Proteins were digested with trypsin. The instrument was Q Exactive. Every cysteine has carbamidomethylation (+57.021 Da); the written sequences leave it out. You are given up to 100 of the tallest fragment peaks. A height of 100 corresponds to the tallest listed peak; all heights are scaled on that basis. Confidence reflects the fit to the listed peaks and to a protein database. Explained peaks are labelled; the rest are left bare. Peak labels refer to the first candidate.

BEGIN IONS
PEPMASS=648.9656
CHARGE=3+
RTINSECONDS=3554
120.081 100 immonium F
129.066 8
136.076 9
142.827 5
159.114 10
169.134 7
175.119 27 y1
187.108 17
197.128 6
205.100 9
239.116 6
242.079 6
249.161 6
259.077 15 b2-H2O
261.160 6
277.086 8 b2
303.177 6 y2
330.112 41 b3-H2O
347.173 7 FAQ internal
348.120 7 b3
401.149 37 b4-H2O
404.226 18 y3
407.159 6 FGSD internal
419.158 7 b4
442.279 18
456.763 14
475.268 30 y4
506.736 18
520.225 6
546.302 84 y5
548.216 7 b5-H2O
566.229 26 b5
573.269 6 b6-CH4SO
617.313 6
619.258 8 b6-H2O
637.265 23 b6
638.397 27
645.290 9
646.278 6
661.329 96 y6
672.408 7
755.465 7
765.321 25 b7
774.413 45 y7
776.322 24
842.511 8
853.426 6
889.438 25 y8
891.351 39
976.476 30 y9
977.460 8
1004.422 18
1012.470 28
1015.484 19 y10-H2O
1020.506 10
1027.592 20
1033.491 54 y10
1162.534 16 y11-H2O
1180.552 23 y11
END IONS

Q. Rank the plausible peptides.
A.
* EM(+15.99)AAFAQFGSDLDAATQR	99%

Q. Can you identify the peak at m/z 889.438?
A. The peak at m/z 889.438 comes from y8, that is, the last 8 residues (DLDAATQR), charge 1+.

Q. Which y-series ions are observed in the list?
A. y1, y2, y3, y4, y5, y6, y7, y8, y9, y10 and y11.